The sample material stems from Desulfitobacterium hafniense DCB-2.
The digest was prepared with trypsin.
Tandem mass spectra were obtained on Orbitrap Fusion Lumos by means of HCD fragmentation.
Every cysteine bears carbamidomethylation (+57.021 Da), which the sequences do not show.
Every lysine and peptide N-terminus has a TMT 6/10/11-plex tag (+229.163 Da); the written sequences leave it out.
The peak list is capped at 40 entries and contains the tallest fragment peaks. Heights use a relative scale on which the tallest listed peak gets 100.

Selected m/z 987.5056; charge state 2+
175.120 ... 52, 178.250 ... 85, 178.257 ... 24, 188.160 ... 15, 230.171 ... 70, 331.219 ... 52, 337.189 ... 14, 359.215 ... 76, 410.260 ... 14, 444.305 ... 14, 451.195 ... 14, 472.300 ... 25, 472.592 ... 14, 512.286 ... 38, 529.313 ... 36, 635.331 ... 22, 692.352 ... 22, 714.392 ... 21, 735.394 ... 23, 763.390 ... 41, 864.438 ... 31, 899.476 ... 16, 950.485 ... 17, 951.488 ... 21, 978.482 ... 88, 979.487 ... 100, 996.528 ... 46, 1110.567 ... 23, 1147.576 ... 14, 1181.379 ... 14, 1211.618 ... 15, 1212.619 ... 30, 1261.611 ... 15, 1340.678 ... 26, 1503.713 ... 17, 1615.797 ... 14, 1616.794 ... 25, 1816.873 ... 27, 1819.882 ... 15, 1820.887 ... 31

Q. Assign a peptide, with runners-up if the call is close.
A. {"ELM(diox)GATNPANANPGSIR": "90%"}

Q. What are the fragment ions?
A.
175.12	y(1)
529.31	y(5)
714.39	y(7)
899.48	y(9)
996.53	y(10)
1110.57	y(11)
1211.62	y(12)
1615.80	y(16)
359.22	b(1)
472.30	b(2)
635.33	b(3)
692.35	b(4)
763.39	b(5)
864.44	b(6)
978.48	b(7)
512.29	y(5)-NH3
331.22	a(1)
444.31	a(2)
735.39	a(5)
950.49	a(7)
230.17	intact tag
979.49	b(7) isotope
1616.79	y(16) isotope

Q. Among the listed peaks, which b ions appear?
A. b1, b2, b3, b4, b5, b6 and b7.

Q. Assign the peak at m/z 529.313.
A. The ion y(5) gives the peak at m/z 529.313; it corresponds to the last 5 residues (PGSIR), charge 1+.

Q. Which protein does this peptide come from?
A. Nucleoside diphosphate kinase (ndk, B8FZD1), residues 86 to 102.

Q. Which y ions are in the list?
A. y1, y5, y7, y9, y10, y11, y12 and y16.